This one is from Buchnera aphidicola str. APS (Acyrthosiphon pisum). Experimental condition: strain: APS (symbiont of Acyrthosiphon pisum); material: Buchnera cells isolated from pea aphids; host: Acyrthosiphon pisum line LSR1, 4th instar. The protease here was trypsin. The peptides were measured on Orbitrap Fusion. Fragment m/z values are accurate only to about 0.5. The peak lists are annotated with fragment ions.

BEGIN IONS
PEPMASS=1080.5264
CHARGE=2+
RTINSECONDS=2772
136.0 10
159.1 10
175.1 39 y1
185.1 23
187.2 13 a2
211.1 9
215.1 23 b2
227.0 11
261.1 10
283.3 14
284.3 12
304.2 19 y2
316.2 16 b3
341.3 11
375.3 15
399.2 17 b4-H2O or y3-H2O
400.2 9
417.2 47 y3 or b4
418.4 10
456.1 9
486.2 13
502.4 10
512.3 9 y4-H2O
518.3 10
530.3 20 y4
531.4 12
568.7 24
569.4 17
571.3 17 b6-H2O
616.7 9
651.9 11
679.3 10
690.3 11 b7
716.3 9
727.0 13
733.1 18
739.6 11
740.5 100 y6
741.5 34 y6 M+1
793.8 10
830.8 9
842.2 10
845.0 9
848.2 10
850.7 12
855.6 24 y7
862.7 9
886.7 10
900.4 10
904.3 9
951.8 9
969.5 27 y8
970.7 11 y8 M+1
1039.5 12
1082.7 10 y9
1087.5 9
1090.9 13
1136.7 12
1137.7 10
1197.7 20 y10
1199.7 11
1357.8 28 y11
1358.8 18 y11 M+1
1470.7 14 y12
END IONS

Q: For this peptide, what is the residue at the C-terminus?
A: Arginine, i.e. R.

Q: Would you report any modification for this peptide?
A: Yes, list carbamidomethylation on C9.

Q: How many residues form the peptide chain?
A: The peptide is 19 residues long.

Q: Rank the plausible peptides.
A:
* DVTTGDTLC(+57.02)DLNDPIILER [0.99]

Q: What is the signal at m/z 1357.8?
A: mz=1357.8; ion=y11; description=the last 11 residues (CDLNDPIILER), charge 1+